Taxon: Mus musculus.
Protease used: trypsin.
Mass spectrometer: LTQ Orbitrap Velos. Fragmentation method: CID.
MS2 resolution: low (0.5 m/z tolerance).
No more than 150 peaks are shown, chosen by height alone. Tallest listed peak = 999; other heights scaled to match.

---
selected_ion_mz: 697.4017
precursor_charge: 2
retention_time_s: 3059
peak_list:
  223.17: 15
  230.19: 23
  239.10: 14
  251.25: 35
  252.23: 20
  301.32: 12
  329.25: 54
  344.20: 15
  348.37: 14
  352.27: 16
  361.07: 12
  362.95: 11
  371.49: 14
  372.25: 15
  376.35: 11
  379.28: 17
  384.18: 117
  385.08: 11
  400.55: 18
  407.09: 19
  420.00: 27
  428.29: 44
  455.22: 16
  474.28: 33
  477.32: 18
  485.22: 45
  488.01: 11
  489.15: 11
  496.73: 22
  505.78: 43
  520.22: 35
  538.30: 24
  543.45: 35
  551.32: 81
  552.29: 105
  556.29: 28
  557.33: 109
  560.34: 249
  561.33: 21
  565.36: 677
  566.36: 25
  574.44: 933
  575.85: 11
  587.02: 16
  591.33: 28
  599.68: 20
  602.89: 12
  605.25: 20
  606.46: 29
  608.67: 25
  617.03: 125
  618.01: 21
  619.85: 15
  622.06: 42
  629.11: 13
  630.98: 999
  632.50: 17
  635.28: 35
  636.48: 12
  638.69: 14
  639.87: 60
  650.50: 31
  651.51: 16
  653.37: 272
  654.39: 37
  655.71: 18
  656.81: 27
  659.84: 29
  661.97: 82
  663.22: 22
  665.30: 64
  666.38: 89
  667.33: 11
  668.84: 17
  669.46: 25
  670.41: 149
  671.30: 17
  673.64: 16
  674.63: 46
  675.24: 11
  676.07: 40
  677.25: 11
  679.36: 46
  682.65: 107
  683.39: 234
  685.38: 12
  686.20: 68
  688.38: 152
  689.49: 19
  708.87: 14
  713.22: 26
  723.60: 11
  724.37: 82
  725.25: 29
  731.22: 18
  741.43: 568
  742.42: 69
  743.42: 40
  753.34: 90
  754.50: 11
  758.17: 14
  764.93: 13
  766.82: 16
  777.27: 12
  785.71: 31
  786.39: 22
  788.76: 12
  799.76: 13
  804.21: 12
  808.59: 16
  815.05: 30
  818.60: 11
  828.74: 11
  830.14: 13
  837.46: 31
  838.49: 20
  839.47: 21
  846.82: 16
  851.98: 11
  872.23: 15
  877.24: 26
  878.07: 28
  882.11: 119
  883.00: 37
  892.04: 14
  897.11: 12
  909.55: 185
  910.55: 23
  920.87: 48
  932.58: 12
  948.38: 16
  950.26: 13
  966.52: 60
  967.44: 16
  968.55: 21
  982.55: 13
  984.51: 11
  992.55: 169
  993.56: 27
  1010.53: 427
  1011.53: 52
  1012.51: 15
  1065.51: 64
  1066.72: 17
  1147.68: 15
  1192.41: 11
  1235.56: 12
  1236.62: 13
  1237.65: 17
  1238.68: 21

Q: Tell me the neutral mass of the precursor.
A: 1392.789 Da [(m/z − 1.00728) × 2].

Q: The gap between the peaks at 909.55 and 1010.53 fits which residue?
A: Observed 100.98, residue mass 101.05, matched to threonine (T).

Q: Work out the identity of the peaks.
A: y3 +HLD = 384.18, y4 +T = 485.22, y5 +A = 556.29, y6 +P = 653.37, y7 +A = 724.37, y8 +I = 837.46, y9 +E = 966.52, y10 +V = 1065.51, b1 +(+229.16)-V = 329.25, b2 +V = 428.29, b3 +E = 557.33, b4 +I = 670.41, b5 +A = 741.43, b7 +PA = 909.55, b8 +T = 1010.53, b9^2 +H = 574.44, b10^2 +L = 630.98, y5-H2O = 538.30, y6-H2O = 635.28, b8-H2O = 992.55, b9-H2O^2 = 565.36, precursor-H2O^2 = 688.38, y3 isotope = 385.08, y6 isotope = 654.39, b4 isotope = 671.30, y7 isotope = 725.25, b5 isotope = 742.42, b7 isotope = 910.55, y9 isotope = 967.44, b8-H2O isotope = 993.56, b8 isotope = 1011.53

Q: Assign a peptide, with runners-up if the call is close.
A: (+229.16)-VVEIAPATHLD [0.99]

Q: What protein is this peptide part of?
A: Pyruvate carboxylase, mitochondrial (Pc, Q05920), residues 274 to 284; the same sequence is also encoded elsewhere (other genes: 1).

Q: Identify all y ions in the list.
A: y3, y4, y5, y6, y7, y8, y9 and y10.

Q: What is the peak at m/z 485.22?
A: The ion y4 accounts for m/z 485.22: the last 4 residues (THLD), charge 1+.